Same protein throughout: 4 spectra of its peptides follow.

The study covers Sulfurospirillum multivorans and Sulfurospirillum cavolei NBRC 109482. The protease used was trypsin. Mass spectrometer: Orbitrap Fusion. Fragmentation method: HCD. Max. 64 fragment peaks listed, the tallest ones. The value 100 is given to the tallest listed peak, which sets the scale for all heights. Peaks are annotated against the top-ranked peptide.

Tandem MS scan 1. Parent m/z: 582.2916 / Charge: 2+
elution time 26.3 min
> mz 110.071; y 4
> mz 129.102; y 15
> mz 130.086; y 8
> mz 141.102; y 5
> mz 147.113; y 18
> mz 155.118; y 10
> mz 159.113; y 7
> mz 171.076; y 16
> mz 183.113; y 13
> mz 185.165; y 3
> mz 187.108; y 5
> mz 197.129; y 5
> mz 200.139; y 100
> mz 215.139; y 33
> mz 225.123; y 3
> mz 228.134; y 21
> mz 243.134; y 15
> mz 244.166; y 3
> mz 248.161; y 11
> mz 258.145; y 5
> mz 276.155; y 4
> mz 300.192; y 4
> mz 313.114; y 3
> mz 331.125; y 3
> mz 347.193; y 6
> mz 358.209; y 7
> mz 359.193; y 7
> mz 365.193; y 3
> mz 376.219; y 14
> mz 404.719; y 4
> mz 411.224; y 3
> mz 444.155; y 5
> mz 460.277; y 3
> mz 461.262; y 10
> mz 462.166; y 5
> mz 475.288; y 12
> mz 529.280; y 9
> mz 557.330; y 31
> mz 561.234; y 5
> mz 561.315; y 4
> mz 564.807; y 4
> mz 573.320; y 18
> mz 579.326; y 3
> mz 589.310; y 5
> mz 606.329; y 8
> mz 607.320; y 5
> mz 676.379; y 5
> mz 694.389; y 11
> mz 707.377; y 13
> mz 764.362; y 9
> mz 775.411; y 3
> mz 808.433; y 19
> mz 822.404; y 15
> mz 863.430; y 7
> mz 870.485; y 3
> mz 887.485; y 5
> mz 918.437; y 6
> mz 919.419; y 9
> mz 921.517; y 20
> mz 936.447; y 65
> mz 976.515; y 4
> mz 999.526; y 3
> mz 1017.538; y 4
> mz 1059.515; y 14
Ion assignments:
  129.102 y1-H2O
  130.086 y1-NH3
  147.113 y1
  200.139 a2
  228.134 b2
  248.161 y2
  313.114 int. NDT-H2O
  331.125 int. NDT
  358.209 y3-H2O
  359.193 y3-NH3
  376.219 y3
  462.166 int. NDTM
  475.288 y4
  606.329 y5
  707.377 y6
  822.404 y7
  918.437 y8-H2O
  919.419 y8-NH3
  936.447 y8
Best hit: NINDTMVQTK
P(correct): 99%
Alternative assignments: none
Probable co-eluting peptide: EIINHPLAEK [z=2] - b2 243.134, y2 276.155, y3 347.193, y4 460.277, y5 557.330, b5 607.320, y6 694.389, y7 808.433, y8 921.517, b9 1017.538

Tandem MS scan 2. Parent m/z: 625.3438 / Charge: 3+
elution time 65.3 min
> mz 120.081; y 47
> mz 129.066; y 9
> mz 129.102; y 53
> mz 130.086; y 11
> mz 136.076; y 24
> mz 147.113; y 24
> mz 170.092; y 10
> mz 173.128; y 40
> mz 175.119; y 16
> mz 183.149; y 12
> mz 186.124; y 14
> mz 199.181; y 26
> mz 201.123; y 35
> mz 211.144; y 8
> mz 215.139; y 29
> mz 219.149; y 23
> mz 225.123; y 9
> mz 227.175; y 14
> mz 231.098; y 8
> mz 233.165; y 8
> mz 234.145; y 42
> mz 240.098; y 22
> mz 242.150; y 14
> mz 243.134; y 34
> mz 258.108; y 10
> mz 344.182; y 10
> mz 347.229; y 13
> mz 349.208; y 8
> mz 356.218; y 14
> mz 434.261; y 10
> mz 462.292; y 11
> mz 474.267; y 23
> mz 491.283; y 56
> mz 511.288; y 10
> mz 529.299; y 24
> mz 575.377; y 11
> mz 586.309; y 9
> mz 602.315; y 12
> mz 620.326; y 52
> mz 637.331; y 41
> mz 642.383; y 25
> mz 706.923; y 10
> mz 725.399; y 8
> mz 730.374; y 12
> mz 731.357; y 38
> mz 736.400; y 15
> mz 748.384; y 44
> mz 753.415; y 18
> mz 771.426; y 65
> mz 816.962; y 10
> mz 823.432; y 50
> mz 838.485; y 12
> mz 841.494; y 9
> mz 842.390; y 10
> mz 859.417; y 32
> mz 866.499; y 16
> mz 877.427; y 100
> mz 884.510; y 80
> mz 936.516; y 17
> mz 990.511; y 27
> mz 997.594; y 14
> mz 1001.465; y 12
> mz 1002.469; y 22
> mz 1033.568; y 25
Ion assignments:
  129.102 y1-H2O
  130.086 y1-NH3
  147.113 y1
  173.128 int. SI-CO
  186.124 b2
  199.181 int. IL-CO
  201.123 int. SI
  215.139 int. EI-CO
  225.123 int. EI-H2O
  227.175 int. IL
  231.098 int. TE
  234.145 y2
  240.098 int. EQ-H2O
  243.134 int. EI
  258.108 int. EQ
  344.182 int. TEI
  347.229 y3
  356.218 int. EIL
  434.261 y4
  491.283 y5
  511.288 b5-H2O
  529.299 b5
  602.315 y6-H2O
  620.326 y6
  642.383 b6
  730.374 y7-H2O
  731.357 y7-NH3
  748.384 y7
  753.415 b7-H2O
  771.426 b7
  859.417 y8-H2O
  866.499 b8-H2O
  877.427 y8
  884.510 b8
  990.511 y9
  997.594 b9
Best hit: GKTEILELIEQEGSISK
P(correct): 99%
Alternative assignments: none

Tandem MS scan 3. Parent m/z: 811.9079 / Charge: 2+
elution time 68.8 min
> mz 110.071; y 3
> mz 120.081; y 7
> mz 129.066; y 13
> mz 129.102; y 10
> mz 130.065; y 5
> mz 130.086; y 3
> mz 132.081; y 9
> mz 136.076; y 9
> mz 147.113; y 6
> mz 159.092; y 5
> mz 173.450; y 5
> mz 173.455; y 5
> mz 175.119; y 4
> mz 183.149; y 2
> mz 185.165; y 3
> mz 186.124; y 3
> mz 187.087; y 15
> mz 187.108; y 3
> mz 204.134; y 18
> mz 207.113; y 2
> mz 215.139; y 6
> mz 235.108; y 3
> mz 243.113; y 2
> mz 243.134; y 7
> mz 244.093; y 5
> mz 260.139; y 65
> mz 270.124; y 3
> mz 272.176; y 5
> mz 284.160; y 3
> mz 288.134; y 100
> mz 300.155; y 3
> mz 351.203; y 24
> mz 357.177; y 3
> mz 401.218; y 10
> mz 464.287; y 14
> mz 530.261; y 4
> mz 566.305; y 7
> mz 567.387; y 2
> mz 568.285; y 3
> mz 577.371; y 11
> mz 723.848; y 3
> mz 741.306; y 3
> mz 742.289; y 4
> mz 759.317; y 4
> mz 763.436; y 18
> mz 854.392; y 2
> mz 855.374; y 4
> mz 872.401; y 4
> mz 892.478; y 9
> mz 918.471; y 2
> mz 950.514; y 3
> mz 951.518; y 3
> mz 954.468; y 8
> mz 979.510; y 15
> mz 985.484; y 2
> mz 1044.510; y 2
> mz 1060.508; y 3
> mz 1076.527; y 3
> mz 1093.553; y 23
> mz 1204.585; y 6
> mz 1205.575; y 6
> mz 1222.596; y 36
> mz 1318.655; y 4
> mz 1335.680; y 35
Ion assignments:
  120.081 imm. F
  129.102 y1-H2O
  130.086 y1-NH3
  147.113 y1
  159.092 imm. W
  186.124 y2-H2O
  187.108 y2-NH3
  204.134 y2
  215.139 int. IE-CO
  243.134 int. IE
  244.093 int. EN
  260.139 a2
  270.124 b2-H2O
  288.134 b2
  300.155 int. GEL
  351.203 y3
  357.177 int. IEN
  401.218 b3
  464.287 y4
  530.261 b4
  577.371 y5
  763.436 y7
  892.478 y8
  979.510 y9
  1076.527 y10-NH3
  1093.553 y10
  1204.585 y11-H2O
  1205.575 y11-NH3
  1222.596 y11
  1318.655 y12-NH3
  1335.680 y12
Best hit: TWIENSEGELLFGK
P(correct): 99%
Alternative assignments: none

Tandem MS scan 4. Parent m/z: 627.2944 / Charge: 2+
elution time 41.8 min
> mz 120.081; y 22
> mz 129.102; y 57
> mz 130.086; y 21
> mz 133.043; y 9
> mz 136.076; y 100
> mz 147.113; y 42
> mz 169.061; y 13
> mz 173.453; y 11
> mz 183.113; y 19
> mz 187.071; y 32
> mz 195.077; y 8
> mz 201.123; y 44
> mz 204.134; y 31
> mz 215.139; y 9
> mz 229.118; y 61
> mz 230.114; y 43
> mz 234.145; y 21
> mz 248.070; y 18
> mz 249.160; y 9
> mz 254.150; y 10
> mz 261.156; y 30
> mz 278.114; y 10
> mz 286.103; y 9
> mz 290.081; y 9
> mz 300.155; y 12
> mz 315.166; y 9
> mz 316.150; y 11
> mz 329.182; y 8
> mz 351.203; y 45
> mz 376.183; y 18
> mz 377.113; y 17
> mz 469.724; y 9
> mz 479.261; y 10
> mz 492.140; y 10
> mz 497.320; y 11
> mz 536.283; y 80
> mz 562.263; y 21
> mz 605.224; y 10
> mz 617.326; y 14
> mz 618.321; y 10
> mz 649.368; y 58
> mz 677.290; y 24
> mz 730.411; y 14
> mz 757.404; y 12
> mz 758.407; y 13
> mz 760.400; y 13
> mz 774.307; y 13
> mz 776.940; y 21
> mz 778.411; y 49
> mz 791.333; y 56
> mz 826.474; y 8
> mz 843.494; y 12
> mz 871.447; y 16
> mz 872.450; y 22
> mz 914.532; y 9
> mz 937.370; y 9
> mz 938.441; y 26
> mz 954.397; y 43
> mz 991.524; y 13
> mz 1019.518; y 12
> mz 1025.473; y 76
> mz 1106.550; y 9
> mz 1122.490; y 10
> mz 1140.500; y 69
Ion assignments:
  120.081 imm. F
  129.102 y1-H2O
  130.086 y1-NH3
  133.043 imm. C(cam)
  147.113 y1
  201.123 a2
  204.134 y2
  229.118 b2
  248.070 int. SC(cam)
  290.081 int. C(cam)E
  316.150 b3
  351.203 y3
  377.113 int. SC(cam)E
  469.724 y8 2+
  479.261 y4
  492.140 int. DSC(cam)E
  536.283 y5
  605.224 b5
  649.368 y6
  760.400 y7-H2O
  778.411 y7
  938.441 y8
  1025.473 y9
  1122.490 y10-H2O
  1140.500 y10
Best hit: IDSC(cam)ELGQFGK
P(correct): 99%
Alternative assignments: none
Probable co-eluting peptide: EGLYNDWDNK [z=2] - b2 187.071, y2 261.156, b3 300.155, y3 376.183, y4 562.263, y5 677.290, y6 791.333, y7 954.397

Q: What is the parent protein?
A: Molybdenum-binding regulatory protein (SMUL_2869, A0AA86ANP8, Sulfurospirillum multivorans).

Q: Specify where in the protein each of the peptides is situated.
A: IDSCELGQFGK (48-58), TWIENSEGELLFGK (132-145), GKTEILELIEQEGSISK (146-162), NINDTMVQTK (184-193).

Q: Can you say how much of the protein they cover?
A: 52 of 245 residues covered (21%).